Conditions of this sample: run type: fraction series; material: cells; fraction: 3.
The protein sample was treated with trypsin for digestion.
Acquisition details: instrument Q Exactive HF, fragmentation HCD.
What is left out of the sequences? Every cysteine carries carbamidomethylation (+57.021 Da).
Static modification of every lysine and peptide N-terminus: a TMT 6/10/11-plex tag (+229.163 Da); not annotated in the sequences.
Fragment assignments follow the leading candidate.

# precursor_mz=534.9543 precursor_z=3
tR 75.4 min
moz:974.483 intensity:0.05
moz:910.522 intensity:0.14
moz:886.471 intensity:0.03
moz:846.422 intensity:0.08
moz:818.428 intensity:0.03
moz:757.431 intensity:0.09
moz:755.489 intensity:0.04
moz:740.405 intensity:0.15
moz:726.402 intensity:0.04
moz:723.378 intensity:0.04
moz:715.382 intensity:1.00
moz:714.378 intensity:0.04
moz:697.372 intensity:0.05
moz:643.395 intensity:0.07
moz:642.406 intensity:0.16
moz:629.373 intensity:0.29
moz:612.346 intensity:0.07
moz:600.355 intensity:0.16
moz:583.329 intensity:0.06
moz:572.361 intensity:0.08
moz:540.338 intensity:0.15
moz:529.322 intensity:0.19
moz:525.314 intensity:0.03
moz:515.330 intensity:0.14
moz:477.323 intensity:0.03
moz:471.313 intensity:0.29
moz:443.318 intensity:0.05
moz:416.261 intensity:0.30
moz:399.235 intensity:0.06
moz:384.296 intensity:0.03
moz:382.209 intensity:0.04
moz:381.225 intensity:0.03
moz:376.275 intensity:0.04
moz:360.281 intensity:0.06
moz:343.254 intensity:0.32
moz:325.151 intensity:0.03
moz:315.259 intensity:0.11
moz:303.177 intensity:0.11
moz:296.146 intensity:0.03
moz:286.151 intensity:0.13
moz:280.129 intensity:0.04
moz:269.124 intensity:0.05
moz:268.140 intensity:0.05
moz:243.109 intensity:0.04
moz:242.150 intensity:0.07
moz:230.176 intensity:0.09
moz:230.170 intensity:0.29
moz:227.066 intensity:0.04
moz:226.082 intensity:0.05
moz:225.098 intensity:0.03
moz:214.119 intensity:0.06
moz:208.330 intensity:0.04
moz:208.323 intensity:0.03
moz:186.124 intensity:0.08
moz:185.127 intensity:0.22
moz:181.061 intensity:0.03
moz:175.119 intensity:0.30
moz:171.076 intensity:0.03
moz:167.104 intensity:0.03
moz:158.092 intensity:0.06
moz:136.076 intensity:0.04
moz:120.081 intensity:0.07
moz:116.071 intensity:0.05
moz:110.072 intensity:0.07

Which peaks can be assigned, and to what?
175.119 is y_1 | 303.177 is y_2 | 416.261 is y_3 | 515.330 is y_4 | 629.373 is y_5 | 757.431 is y_6 | 343.254 is b_1 | 471.313 is b_2 | 600.355 is b_3 | 715.382 is b_4 | 846.422 is b_5 | 974.483 is b_6 | 158.092 is y_1-17 | 286.151 is y_2-17 | 399.235 is y_3-17 | 612.346 is y_5-17 | 740.405 is y_6-17 | 583.329 is b_3-17 | 697.372 is b_4-18 | 315.259 is a_1 | 443.318 is a_2 | 572.361 is a_3 | 818.428 is a_5 | 186.124 is internal-NV-28 | 214.119 is internal-NV | 242.150 is internal-LQ | 243.109 is internal-QN | 230.170 is whole tag

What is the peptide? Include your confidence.
1. LQEDMQNVLQR, 0.99

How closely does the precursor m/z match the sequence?
The deviation from the calculated m/z of 534.9539 is +0.8 ppm.